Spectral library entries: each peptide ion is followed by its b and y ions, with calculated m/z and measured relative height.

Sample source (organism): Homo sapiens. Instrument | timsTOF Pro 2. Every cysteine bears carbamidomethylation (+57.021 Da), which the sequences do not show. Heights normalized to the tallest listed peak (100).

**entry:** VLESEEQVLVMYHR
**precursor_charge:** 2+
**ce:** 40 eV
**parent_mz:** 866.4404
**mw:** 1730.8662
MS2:
475.241   100 <y3+>
606.282   93 <y4+>
687.320   25 <b6+>
705.350   57 <y5+>
815.378   41 <b7+>
818.434   34 <y6+>
914.447   45 <b8+>
917.503   52 <y7+>
1027.531   28 <b9+>
1045.561   22 <y8+>
1174.604   37 <y9+>
1257.640   44 <b11+>
1303.646   49 <y10+>
1390.678   40 <y11+>

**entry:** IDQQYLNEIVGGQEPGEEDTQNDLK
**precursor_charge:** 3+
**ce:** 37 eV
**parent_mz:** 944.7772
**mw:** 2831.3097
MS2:
260.197   16 <y2+>
357.177   36 <b3+>
485.235   45 <b4+>
623.283   56 <y11++>
648.299   47 <b5+>
761.383   53 <b6+>
808.855   59 <y15++>
833.400   19 <y7+>
858.390   57 <y16++>
875.426   40 <b7+>
914.932   49 <y17++>
962.443   22 <y8+>
979.453   42 <y18++>
1004.468   17 <b8+>
1036.474   71 <y19++>
1091.485   37 <y9+>
1117.552   33 <b9+>
1148.507   33 <y10+>
1216.621   11 <b10+>
1245.559   100 <y11+>
1458.722   49 <b13+>
1587.765   18 <b14+>

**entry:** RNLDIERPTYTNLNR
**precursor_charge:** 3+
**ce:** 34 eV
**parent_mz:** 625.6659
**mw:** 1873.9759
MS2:
271.151   32 <b2+>
289.162   19 <y2+>
384.235   22 <b3+>
402.246   31 <y3+>
441.227   9 <y7++>
449.249   100 <b7++>
489.754   73 <y8++>
497.775   25 <b8++>
499.262   96 <b4+>
516.289   7 <y4+>
548.299   27 <b9++>
567.804   46 <y9++>
612.346   82 <b5+>
617.337   32 <y5+>
629.831   20 <b10++>
632.326   17 <y10++>
680.354   60 <b11++>
688.868   56 <y11++>
737.376   68 <b12++>
741.389   40 <b6+>
746.381   46 <y12++>
780.400   22 <y6+>
793.918   23 <b13++>
802.923   57 <y13++>
850.939   19 <b14++>
859.945   81 <y14++>
881.448   42 <y7+>
978.500   77 <y8+>
1095.591   9 <b9+>

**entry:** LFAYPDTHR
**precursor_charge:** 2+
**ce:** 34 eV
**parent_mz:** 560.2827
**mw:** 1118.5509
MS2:
261.160   65 <b2+>
332.197   29 <b3+>
413.226   57 <y3+>
528.253   28 <y4+>
625.305   100 <y5+>
788.369   64 <y6+>
859.406   41 <y7+>

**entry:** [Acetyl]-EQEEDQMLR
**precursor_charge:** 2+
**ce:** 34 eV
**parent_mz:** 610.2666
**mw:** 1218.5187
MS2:
288.203   34 <y2+>
300.119   24 <b2+>
429.162   84 <b3+>
547.302   100 <y4+>
673.231   10 <b5+>
791.372   83 <y6+>
920.414   33 <y7+>
932.330   100 <b7+>
1045.414   53 <b8+>

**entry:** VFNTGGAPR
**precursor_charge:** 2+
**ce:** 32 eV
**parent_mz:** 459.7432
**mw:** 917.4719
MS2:
272.172   52 <y2+>
361.187   27 <b3+>
400.230   56 <y4+>
457.252   56 <y5+>
558.299   65 <y6+>
576.278   55 <b6+>
672.342   100 <y7+>
819.411   39 <y8+>

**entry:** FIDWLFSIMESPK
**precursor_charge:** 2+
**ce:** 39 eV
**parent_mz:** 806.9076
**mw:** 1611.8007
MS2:
244.166   40 <y2+>
261.160   100 <b2+>
331.198   64 <y3+>
376.187   57 <b3+>
460.240   39 <y4+>
562.266   70 <b4+>
591.281   50 <y5+>
704.365   36 <y6+>
791.397   50 <y7+>
909.451   17 <b7+>
938.465   74 <y8+>
1022.535   61 <b8+>
1051.549   9 <y9+>
1237.629   27 <y10+>
1352.656   53 <y11+>

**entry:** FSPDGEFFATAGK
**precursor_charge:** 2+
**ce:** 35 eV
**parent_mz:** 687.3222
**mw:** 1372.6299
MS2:
275.171   100 <y3+>
376.219   51 <y4+>
447.256   72 <y5+>
594.325   64 <y6+>
741.393   73 <y7+>
780.320   46 <b7+>
870.436   83 <y8+>
927.457   64 <y9+>
1042.484   27 <y10+>
1139.537   12 <y11+>

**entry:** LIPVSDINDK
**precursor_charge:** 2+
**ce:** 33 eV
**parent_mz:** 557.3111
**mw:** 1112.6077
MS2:
262.140   52 <y2+>
376.183   30 <y3+>
489.267   99 <y4+>
604.294   38 <y5+>
691.326   100 <y6+>
790.394   32 <y7+>
887.447   69 <y8+>
1000.531   13 <y9+>

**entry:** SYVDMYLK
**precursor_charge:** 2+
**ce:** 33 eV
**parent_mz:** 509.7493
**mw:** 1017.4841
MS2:
251.103   83 <b2+>
260.197   97 <y2+>
423.260   100 <y3+>
465.198   86 <b4+>
554.301   91 <y4+>
669.328   69 <y5+>
768.396   37 <y6+>

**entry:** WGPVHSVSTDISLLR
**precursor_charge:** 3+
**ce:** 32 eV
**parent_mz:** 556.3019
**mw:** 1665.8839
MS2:
288.203   63 <y2+>
401.287   50 <y3+>
488.319   83 <y4+>
577.288   46 <b5+>
601.403   58 <y5+>
664.320   38 <b6+>
716.430   50 <y6+>
904.510   100 <y8+>
1003.578   47 <y9+>
1066.495   62 <b10+>
1090.610   18 <y10+>

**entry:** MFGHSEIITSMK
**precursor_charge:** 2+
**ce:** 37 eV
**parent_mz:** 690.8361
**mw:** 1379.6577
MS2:
466.233   54 <y4+>
692.401   59 <y6+>
802.355   57 <b7+>
908.476   100 <y8+>
915.439   66 <b8+>
1102.556   41 <y10+>
1103.519   27 <b10+>